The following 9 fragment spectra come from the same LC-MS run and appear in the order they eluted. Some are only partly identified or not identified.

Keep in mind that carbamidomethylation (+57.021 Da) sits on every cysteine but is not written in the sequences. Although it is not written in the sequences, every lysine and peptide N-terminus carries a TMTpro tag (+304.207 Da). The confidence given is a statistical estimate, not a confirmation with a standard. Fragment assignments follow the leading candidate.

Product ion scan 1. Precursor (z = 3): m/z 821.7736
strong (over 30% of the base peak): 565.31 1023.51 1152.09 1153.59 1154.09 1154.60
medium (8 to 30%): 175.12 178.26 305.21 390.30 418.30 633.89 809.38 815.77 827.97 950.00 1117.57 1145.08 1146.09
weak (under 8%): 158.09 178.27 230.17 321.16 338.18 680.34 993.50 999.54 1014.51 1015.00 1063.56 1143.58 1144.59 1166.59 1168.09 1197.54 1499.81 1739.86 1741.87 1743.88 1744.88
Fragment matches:
565.31: y4
1023.51: y15++
175.12: y1
809.38: y6
418.30: b1
950.00: b12++
390.30: a1
827.97: b10++
305.21: whole tag
815.77: p-H2O+++
633.89: b6++
1197.54: y10
680.34: y5
1015.00: y15-NH3++
1063.56: b14++
321.16: y2-NH3
338.18: y2
1014.51: y15-H2O++
158.09: y1-NH3
999.54: b13++
Top hit: LPAKPEVSSDEDVQYR plus a sodium ion in place of a proton (+21.982 Da), site not determined
Certainty: fairly confident, 90%

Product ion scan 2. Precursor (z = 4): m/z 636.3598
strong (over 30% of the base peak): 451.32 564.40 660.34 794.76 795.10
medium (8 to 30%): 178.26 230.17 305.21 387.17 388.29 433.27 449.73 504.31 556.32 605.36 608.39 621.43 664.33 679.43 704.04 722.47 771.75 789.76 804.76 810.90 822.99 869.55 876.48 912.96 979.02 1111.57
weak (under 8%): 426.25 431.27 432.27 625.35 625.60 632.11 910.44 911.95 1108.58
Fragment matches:
451.32: y1
564.40: y2
822.99: y12++
1111.57: b8
608.39: y8++
433.27: b1
679.43: y3
605.36: b3
504.31: b2
305.21: whole tag
810.90: b13-NH3++
632.11: p-NH3++++
Top hit: QATVGDVNTDRPGLLDLK + a sodium ion in place of a proton (+21.982 Da) (site open)
Certainty: fairly confident, 90%

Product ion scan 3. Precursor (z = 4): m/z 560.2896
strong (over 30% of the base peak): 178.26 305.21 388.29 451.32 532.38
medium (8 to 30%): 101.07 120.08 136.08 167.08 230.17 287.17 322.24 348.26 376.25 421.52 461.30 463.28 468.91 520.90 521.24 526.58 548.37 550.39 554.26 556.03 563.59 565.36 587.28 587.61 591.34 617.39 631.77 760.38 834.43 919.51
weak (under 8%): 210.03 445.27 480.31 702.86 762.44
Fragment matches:
532.38: y2-H2O
451.32: y1
305.21: whole tag
550.39: y2
376.25: b1
463.28: b2
348.26: a1
120.08: imm. F
591.34: b3
556.03: p-NH3++++
101.07: imm. Q
760.38: y10++
834.43: b5
702.86: y9++
445.27: b2-H2O
Top hit: ASQQDFENALNQVK, carrying a calcium ion in place of two protons (+37.947 Da) at an undetermined site
Certainty: fairly confident, 90%

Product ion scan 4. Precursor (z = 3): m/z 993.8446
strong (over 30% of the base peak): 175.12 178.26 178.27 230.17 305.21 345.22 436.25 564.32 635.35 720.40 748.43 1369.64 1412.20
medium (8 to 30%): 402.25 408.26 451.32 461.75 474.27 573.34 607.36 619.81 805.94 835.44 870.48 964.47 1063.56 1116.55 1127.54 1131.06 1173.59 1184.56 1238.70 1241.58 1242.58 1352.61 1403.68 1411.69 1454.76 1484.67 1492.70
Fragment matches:
720.40: y6
345.22: y3
635.35: b3
175.12: y1
748.43: b4
436.25: b1
1369.64: y12
564.32: b2
305.21: whole tag
805.94: b9++
1352.61: y12-NH3
408.26: a1
1242.58: y11 13C
1241.58: y11
1116.55: y17++
607.36: a3
1484.67: y13
474.27: y4
1127.54: y9
1184.56: y10
573.34: y5
964.47: y8
1063.56: b7
Top hit: MQAISNNKDQGGYEDFVEGLR
Certainty: confident, 99%
Mods: only the fixed ones
Specificity: one end was not made by the enzyme

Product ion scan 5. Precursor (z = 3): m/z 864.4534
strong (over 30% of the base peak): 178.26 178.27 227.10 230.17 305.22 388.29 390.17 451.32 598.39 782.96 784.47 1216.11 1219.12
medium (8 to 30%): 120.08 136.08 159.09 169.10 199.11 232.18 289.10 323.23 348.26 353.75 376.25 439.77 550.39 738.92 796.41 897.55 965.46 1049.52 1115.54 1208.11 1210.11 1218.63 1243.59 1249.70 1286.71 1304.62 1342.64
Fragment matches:
451.32: y1
305.22: whole tag
353.75: y3++
738.92: y10++
1115.54: b7
1249.70: y8
796.41: b4
376.25: b1
120.08: imm. F
439.77: y5++
550.39: y2
1049.52: y15-NH3++
1243.59: b8
348.26: a1
159.09: imm. W
Top hit: ATW[Dioxidation]TFGDQVLEEGDRVK
Certainty: fairly confident, 85%
Next best: anything else [doubtful, 15%]
Mods: dioxidation on W3

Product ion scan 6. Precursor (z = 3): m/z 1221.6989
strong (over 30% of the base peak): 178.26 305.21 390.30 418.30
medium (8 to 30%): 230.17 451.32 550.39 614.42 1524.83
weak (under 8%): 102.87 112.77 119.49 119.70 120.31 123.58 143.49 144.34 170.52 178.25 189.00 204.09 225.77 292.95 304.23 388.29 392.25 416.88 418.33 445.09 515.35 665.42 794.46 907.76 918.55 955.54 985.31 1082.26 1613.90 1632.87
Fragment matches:
418.30: b1
390.30: a1
305.21: whole tag
614.42: b3
550.39: y2
451.32: y1
1524.83: y18++
515.35: b2
955.54: b6
1082.26: y20+++
794.46: y4
918.55: b11++
665.42: y3
1613.90: y20-H2O++
Top hit: IPVPEDKYTALVDQEEKEDVK at M+1
Certainty: fairly confident, 90%
Mods: only the fixed ones

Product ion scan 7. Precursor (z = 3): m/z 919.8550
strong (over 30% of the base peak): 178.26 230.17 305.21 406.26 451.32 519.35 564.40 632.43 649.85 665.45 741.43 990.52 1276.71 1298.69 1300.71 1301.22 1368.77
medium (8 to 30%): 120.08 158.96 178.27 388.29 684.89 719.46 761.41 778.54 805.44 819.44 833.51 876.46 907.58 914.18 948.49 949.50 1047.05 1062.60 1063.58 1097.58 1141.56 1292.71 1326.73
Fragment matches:
451.32: y1
1368.77: y9
564.40: y2
519.35: b2
1276.71: b9
741.43: y10++
665.45: y3
632.43: b3
305.21: whole tag
406.26: b1
684.89: y9++
907.58: y5
914.18: p-NH3+++
778.54: y4
833.51: b5
719.46: b4
Top hit: TILSNQTVDIPENVEITLK + a sodium ion in place of a proton (+21.982 Da) (site open)
Certainty: fairly confident, 90%

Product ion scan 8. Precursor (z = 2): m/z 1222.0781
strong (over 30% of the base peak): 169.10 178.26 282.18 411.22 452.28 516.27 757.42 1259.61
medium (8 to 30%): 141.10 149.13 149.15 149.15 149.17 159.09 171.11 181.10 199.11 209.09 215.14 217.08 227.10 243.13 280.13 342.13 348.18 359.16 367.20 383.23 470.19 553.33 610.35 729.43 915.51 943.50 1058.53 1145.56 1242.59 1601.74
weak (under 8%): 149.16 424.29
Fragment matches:
757.42: b4
282.18: int. PAI
516.27: y5
1259.61: b8
411.22: int. PAIE
452.28: b1
1058.53: b6
367.20: int. PTPA
342.13: int. PED
470.19: int. PEDQ
610.35: b3
729.43: a4
943.50: b5
553.33: b2
1145.56: b7
383.23: int. TPAI
217.08: y2-H2O
915.51: a5
348.18: y3
159.09: imm. W
424.29: a1
Top hit: FTGFWDSNPEDQPTPAIES at M+1
Certainty: confident, 99%
Mods: only the fixed ones

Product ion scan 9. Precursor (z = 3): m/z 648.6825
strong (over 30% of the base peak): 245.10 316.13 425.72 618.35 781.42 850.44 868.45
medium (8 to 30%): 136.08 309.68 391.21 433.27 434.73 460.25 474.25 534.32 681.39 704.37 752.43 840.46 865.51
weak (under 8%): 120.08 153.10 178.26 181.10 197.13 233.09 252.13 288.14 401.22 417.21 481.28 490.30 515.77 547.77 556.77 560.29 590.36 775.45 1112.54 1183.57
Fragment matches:
704.37: y6
120.08: imm. F
775.45: b4
Top hit: DLIEFGM[Oxidation]IPEFVGR at M+1
Certainty: tentative, 45%
Next best: anything else [tentative, 55%]

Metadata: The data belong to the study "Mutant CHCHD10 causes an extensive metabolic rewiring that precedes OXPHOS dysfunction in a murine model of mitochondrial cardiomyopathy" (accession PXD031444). Organism(s): Mus musculus. Experimental condition: material: heart. Digestion: trypsin. For these measurements the instrument was Orbitrap Fusion Lumos and fragmentation was done by HCD.